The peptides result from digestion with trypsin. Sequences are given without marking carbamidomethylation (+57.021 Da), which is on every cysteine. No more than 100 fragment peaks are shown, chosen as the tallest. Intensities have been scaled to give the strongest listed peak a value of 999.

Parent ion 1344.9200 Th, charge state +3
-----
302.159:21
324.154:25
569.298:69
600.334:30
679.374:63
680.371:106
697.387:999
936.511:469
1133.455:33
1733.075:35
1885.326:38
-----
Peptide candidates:
- NDLGM[Oxidation]STDTAEEEAEQQDNGQSSTGGTGQAAPAAPPELNK: 0.60
Peak annotations: 324.154: int PPE, 600.334: y5, 679.374: y6-H2O, 680.371: y6-NH3, 697.387: y6, 936.511: y9, 1133.455: b11-H2O